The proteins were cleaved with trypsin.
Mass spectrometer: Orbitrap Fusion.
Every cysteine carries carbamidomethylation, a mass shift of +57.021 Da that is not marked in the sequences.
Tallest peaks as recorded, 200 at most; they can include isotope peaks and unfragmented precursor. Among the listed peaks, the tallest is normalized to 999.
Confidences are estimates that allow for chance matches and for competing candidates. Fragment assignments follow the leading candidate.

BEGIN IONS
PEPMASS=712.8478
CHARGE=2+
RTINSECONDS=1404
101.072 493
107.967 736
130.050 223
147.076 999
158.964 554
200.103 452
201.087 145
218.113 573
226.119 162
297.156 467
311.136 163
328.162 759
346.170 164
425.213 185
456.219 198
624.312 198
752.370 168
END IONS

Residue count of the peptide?
It has 14 residues.

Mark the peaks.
[(147.076, "y1"), (218.113, "y2"), (346.170, "y3"), (226.119, "b3"), (297.156, "b4"), (425.213, "b5"), (624.312, "b7"), (752.370, "b8"), (130.050, "y1-NH3"), (200.103, "y2-H2O"), (201.087, "y2-NH3"), (328.162, "y3-H2O"), (456.219, "y4-H2O"), (101.072, "a2")]

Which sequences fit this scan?
GAPAQQAQQAQQAQ
ID confidence: confident, 99%

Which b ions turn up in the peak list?
b3, b4, b5, b7 and b8.

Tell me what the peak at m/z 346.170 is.
At m/z 346.170: y3, corresponding to the last 3 residues (QAQ), charge 1+.